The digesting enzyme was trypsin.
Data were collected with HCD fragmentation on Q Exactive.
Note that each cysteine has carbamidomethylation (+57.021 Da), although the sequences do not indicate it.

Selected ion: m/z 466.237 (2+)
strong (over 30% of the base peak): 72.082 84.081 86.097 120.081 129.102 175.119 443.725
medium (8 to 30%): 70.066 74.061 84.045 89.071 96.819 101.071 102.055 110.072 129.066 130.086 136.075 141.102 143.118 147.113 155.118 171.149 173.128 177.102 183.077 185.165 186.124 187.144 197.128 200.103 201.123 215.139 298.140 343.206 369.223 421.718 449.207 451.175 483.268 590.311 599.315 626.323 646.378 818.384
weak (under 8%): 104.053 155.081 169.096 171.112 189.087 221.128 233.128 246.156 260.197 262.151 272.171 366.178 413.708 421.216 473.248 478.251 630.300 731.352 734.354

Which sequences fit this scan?
1. ISTM[Oxidation]NPPR | 99%

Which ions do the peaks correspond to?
[(175.119, "y1"), (272.171, "y2"), (369.223, "y3"), (483.268, "y4"), (630.300, "y5"), (731.352, "y6"), (366.178, "y6 2+"), (818.384, "y7"), (201.123, "b2"), (449.207, "b4"), (173.128, "a2"), (70.066, "P immonium"), (74.061, "T immonium"), (86.097, "L/I immonium"), (104.053, "M immonium")]